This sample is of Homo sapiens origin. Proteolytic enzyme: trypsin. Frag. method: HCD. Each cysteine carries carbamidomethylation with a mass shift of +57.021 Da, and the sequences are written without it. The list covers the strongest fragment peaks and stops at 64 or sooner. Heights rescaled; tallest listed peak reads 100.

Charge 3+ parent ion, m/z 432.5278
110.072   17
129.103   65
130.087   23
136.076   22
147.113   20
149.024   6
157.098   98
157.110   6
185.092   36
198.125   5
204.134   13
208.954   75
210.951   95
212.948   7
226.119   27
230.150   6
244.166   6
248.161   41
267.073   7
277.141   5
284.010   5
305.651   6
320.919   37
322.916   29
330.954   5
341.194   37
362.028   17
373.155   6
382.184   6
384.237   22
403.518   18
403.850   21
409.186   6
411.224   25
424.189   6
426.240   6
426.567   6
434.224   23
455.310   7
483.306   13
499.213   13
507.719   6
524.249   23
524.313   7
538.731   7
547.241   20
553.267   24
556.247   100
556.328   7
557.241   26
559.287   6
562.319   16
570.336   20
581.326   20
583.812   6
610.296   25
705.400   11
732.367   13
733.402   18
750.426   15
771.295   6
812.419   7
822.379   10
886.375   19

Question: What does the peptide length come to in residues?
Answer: 12 residues in total.

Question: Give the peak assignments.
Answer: [(556.247, "y10++"), (157.098, "a2+"), (129.103, "y1-H2O+"), (341.194, "y3+"), (185.092, "b2+"), (557.241, "b5+"), (610.296, "y6+"), (524.249, "y10-CH4SO++"), (130.087, "y1-NH3+"), (403.850, "y11+++ 13C"), (547.241, "y10-H2O++"), (147.113, "y1+"), (886.375, "y8+"), (403.518, "y11+++"), (110.072, "H immonium"), (204.134, "y2+"), (499.213, "y9-NH3++"), (822.379, "y8-CH4SO+"), (305.651, "y6++"), (373.155, "PQM[Oxidation] internal"), (507.719, "y9++"), (277.141, "y5++")]

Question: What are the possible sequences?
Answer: SPPQM[Oxidation]EGPDHGK
Probability correct: 99%